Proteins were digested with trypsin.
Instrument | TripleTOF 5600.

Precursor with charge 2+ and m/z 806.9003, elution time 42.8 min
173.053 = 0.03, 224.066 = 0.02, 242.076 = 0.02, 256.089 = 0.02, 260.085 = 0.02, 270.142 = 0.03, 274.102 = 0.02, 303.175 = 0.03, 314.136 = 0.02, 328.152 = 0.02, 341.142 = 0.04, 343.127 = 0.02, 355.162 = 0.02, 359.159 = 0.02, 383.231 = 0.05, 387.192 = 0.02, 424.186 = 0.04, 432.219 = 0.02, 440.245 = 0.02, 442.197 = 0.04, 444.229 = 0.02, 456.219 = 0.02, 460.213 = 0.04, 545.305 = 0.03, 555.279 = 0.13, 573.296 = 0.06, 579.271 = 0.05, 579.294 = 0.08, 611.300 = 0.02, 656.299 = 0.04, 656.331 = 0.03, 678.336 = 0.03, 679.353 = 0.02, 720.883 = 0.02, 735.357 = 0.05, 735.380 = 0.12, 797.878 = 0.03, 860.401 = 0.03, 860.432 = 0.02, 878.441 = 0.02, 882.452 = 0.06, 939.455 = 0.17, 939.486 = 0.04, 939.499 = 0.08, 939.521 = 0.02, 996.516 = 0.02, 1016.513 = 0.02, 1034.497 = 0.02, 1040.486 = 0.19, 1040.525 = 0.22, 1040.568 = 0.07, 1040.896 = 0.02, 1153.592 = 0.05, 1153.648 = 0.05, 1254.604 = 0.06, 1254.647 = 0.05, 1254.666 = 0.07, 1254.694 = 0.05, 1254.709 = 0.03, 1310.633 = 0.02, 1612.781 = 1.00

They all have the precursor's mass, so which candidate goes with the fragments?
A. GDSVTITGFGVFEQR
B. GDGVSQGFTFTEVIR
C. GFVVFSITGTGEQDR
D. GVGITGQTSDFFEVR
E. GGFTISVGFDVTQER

A fits best. Count the b and y ions that match: 18 for A, 2 for B, 0 for C, 0 for D and 1 for E.

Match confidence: 99%
Peak identities: b_2 = 173.053, b_3-H2O = 242.076, b_3 = 260.085, y_2 = 303.175, b_4-H2O = 341.142, b_4 = 359.159, y_3 = 432.219, b_5-H2O = 442.197, b_5 = 460.213, b_6-H2O = 555.279, b_6 = 573.296, y_4 = 579.294, b_7-H2O = 656.331, y_13 2+ = 720.883, y_6 = 735.380, b_9-H2O = 860.401, b_9 = 878.441, y_7 = 882.452, y_8 = 939.455, b_11-H2O = 1016.513, b_11 = 1034.497, y_9 = 1040.525, y_10 = 1153.592, y_11 = 1254.647, b_13 = 1310.633